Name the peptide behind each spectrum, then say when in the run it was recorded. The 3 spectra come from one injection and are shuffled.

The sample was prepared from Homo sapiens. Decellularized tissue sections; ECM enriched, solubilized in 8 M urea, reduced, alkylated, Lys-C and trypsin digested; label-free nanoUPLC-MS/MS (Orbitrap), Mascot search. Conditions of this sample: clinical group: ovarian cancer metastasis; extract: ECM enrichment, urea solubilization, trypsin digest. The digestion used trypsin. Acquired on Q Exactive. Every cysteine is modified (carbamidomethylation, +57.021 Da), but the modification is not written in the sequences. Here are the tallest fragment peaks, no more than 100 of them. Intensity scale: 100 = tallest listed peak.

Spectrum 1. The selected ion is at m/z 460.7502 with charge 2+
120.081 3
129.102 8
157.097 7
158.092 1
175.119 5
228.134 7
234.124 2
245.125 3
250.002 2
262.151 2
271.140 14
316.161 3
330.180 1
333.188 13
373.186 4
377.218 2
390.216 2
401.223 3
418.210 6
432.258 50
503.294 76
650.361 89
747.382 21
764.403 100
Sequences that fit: {"[Carbamyl]-LNFAVASR": "probable"}
Matched peaks: 764.40 [y7] | 650.36 [y6] | 503.29 [y5] | 432.26 [y4] | 747.38 [y7-17] | 271.14 [b2] | 333.19 [y3] | 129.10 [a1] | 157.10 [b1] | 418.21 [b3] | 175.12 [y1] | 316.16 [y3-17] | 120.08 [imm. F] | 245.13 [y2-17] | 262.15 [y2] | 390.22 [a3] | 158.09 [y1-17]
Retention time: 85.5 min

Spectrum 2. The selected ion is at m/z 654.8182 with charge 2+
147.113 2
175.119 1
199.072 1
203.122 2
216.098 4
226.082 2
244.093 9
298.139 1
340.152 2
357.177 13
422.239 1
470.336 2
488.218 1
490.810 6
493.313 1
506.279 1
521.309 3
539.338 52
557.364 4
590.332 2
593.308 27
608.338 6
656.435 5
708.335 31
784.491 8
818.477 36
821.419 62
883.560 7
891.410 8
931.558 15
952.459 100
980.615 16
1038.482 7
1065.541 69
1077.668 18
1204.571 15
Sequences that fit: {"NELMLN[Deamidated]SSLMR": "confident"}
Matched peaks: 952.46 [y8] | 1065.54 [y9] | 821.42 [y7] | 708.34 [y6] | 593.31 [y5] | 357.18 [b3] | 244.09 [b2] | 216.10 [a2] | 226.08 [b2-18] | 340.15 [b3-17] | 175.12 [y1] | 488.22 [b4] | 506.28 [y4]
Retention time: 83.9 min

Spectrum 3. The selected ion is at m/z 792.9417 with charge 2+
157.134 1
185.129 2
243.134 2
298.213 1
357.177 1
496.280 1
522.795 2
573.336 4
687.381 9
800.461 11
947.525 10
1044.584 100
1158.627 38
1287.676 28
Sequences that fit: {"AIIENPFLNGEVIR": "confident"}
Matched peaks: 1044.58 [y9] | 1158.63 [y10] | 1287.68 [y11] | 800.46 [y7] | 947.53 [y8] | 687.38 [y6] | 573.34 [y5] | 185.13 [b2] | 243.13 [int. IE] | 522.80 [y9^2] | 298.21 [b3] | 357.18 [int. IEN] | 157.13 [a2]
Retention time: 102.8 min